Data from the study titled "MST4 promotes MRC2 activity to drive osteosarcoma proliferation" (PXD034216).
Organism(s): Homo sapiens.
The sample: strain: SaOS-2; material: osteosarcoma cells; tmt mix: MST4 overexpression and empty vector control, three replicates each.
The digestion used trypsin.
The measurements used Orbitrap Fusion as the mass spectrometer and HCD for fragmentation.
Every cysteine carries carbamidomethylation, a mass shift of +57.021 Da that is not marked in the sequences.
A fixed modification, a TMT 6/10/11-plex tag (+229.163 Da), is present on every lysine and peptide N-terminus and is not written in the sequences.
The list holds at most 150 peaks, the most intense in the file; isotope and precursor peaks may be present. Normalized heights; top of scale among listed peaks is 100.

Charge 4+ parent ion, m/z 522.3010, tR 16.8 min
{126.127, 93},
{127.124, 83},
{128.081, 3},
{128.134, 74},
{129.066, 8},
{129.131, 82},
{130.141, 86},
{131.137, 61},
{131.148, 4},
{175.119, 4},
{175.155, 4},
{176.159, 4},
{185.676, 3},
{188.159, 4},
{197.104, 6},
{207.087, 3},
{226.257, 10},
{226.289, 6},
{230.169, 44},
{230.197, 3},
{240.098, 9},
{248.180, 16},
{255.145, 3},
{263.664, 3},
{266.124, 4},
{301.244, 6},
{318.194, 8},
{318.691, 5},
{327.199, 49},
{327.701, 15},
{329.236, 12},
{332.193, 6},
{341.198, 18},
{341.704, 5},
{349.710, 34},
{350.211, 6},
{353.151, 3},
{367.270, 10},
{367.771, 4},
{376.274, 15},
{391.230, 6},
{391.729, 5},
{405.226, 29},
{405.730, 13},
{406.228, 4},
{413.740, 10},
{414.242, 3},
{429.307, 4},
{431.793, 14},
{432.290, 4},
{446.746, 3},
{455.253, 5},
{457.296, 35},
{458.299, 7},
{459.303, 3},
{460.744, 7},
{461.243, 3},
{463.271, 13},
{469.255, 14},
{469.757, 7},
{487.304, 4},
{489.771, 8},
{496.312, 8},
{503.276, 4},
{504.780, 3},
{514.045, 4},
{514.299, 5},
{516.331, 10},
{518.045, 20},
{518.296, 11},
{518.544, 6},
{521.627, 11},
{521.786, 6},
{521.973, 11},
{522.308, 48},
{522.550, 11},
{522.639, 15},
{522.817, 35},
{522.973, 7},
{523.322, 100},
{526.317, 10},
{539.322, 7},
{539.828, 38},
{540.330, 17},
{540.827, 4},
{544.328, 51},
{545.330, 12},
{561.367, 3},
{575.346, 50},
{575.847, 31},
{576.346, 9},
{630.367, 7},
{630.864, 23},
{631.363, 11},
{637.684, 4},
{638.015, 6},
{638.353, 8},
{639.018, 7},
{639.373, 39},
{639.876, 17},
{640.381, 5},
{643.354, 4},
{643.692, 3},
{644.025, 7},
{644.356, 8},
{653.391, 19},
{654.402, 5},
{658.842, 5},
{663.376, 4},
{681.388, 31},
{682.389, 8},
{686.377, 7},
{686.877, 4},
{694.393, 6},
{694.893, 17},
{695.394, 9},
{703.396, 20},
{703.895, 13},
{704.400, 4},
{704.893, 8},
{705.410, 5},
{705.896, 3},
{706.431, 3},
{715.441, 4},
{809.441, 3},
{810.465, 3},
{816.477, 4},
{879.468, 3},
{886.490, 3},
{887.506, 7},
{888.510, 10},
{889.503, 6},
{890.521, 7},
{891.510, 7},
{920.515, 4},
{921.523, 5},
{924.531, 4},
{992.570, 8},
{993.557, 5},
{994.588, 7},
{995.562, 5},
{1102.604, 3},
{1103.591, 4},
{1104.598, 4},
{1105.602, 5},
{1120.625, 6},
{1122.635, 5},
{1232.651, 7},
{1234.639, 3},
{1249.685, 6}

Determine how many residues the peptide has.
Length: 12 residues.

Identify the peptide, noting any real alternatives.
VQSHQQASEEKK (99%)

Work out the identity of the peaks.
376.274 = y1 | 367.270 = y2 2+ | 431.793 = y3 2+ | 496.312 = y4 2+ | 539.828 = y5 2+ | 575.346 = y6 2+ | 639.373 = y7 2+ | 703.396 = y8 2+ | 879.468 = y11 2+ | 329.236 = b1 | 457.296 = b2 | 544.328 = b3 | 681.388 = b4 | 341.198 = b4 2+ | 809.441 = b5 | 405.226 = b5 2+ | 469.255 = b6 2+ | 504.780 = b7 2+ | 487.304 = y4-H2O 2+ | 630.367 = y7-H2O 2+ | 630.864 = y7-NH3 2+ | 694.393 = y8-H2O 2+ | 694.893 = y8-NH3 2+ | 526.317 = b3-H2O | 663.376 = b4-H2O | 332.193 = b4-H2O 2+ | 460.744 = b6-NH3 2+ | 301.244 = a1 | 429.307 = a2 | 516.331 = a3 | 653.391 = a4 | 518.045 = precursor-NH3 4+ | 266.124 = int. HQ | 230.169 = intact tag | 126.127 = reporter ion | 127.124 = reporter ion | 128.134 = reporter ion | 129.131 = reporter ion | 130.141 = reporter ion | 131.137 = reporter ion | 131.148 = reporter ion | 367.771 = y2 2+ iso1 | 405.730 = b5 2+ iso1 | 406.228 = b5 2+ iso2 | 432.290 = y3 2+ iso1 | 458.299 = b2 iso1 | 459.303 = b2 iso2 | 461.243 = b6-NH3 2+ iso1 | 469.757 = b6 2+ iso1 | 518.296 = precursor-NH3 4+ iso1 | 518.544 = precursor-NH3 4+ iso2 | 540.330 = y5 2+ iso1 | 540.827 = y5 2+ iso2 | 545.330 = b3 iso1 | 575.847 = y6 2+ iso1 | 576.346 = y6 2+ iso2 | 631.363 = y7-NH3 2+ iso1 | 639.876 = y7 2+ iso1 | 640.381 = y7 2+ iso2 | 682.389 = b4 iso1 | 695.394 = y8-NH3 2+ iso1 | 703.895 = y8 2+ iso1 | 704.400 = y8 2+ iso2

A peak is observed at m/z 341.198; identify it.
m/z 341.198 is identified as b4 2+, representing the first 4 residues (VQSH), charge 2+.

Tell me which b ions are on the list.
b1, b2, b3, b4, b5, b6 and b7.

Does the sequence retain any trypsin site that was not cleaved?
Uncut after K11; total 1.

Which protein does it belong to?
Mitotic checkpoint serine/threonine-protein kinase BUB1 beta (BUB1B, O60566), residues 382 to 393.